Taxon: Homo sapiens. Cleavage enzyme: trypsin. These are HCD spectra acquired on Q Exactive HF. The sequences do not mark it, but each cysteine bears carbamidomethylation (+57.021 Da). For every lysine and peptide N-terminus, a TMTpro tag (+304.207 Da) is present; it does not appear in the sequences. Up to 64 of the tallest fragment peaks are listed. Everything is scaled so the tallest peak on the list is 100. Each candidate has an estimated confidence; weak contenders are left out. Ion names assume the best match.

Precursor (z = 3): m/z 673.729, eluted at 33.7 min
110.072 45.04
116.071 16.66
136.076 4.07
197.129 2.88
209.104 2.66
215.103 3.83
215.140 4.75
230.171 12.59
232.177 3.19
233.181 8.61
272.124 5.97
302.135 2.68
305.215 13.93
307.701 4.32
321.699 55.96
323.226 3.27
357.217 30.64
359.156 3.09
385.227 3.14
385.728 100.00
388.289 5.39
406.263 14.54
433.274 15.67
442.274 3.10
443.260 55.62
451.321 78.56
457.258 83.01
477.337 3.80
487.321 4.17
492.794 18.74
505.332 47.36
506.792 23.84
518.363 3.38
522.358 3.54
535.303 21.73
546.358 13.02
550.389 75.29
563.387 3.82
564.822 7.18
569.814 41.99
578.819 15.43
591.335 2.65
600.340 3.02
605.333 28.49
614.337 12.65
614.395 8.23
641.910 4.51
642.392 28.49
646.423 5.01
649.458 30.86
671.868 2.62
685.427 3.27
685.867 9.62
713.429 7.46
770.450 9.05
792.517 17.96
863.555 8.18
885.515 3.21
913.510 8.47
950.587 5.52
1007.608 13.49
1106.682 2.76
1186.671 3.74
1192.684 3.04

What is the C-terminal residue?
Lysine (K).

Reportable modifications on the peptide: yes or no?
Yes, this peptide carries methylation on E6 and methylation on E11.

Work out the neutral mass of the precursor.
2018.165 Da, i.e. (m/z − 1.00728) × 3.

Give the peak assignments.
451.32: y1 +K, 550.39: y2 +V, 649.46: y3 +V, 792.52: y4 +E(me), 863.56: y5 +A, 950.59: y6 +S, 1007.61: y7 +G, 1106.68: y8 +V, 406.26: b1 +T, 505.33: b2 +V, 642.39: b3 +H, 321.70: b3^2, 713.43: b4 +A, 357.22: b4^2, 770.45: b5 +G, 385.73: b5^2, 913.51: b6 +E(me), 457.26: b6^2, 506.79: b7^2 +V, 535.30: b8^2 +G, 578.82: b9^2 +S, 614.34: b10^2 +A, 685.87: b11^2 +E(me), 487.32: b2-18, 569.81: b9-18^2, 605.33: b10-18^2, 477.34: a2, 614.40: a3, 885.52: a6, 209.10: internal HA, 215.10: internal AE(me), 272.12: internal AGE(me), 302.14: internal SAE(me), 359.16: internal GSAE(me), 110.07: H immonium, 305.22: cleaved tag

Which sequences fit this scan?
TVHAGE(me)VGSAE(me)VVK (confidence 90%)